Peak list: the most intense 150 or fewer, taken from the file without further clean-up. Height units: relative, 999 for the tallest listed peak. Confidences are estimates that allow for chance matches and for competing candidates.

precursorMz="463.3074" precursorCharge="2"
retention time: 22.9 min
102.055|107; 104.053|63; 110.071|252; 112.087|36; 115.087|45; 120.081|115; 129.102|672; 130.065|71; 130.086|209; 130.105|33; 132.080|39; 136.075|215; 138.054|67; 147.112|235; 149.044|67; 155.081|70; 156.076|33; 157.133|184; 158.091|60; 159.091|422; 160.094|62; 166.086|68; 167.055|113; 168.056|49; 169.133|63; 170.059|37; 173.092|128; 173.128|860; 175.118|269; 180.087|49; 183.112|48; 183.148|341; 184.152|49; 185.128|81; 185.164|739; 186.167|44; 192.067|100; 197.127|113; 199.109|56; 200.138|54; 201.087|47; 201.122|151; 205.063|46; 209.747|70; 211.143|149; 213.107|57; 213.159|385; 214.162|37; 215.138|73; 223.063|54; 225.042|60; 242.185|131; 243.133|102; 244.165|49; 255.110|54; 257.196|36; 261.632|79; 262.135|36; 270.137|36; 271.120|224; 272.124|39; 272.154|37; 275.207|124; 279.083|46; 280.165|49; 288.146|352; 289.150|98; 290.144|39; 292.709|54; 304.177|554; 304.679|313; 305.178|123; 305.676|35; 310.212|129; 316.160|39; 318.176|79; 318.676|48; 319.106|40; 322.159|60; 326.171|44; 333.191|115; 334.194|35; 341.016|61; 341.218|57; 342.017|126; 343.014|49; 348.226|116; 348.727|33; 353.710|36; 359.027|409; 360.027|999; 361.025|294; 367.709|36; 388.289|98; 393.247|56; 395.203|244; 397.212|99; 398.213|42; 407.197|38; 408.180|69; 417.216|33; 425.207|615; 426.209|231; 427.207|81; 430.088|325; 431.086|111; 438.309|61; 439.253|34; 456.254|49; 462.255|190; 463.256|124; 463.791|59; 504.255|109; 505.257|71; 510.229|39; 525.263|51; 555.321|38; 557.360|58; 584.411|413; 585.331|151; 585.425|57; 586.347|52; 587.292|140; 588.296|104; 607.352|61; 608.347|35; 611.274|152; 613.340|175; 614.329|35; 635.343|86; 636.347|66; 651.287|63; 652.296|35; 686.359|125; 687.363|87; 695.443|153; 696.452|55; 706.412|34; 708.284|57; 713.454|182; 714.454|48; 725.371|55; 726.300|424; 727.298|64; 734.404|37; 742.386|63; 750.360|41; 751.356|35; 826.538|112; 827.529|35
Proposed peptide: VLEPVLKK, confident, 99%
Modifications: none
Elemental formula: C44H80N10O11
Calculated mass: 924.6008 Da
Error: -0.6 ppm
Backbone bonds with an ion: 7 of 7
Neutral mass: 924.600 Da
Residues whose order the peaks leave open: none
Peak assignments:
mz,ion
102.055,immonium E
129.102,y1-H2O
130.086,y1-NH3
130.105,y1-H2O iso1
147.112,y1
185.164,a2
186.167,a2 iso1
213.159,b2
214.162,b2 iso1
257.196,y2-H2O
275.207,y2
292.709,y5++
348.226,y6-H2O++
348.727,y6-H2O++ iso1
388.289,y3
439.253,b4
584.411,y5
695.443,y6-H2O
696.452,y6-H2O iso1
713.454,y6
714.454,y6 iso1
826.538,y7
Probable co-eluting peptide: MRHPLVM[+15.9949]GNWK (3+), giving b2 288.146, y2 333.191, b3 425.207, y4 504.255, b5 635.343, y5 651.287, y6 750.360

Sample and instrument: The proteins were cleaved with trypsin. Tandem mass spectra were obtained on Q Exactive HF.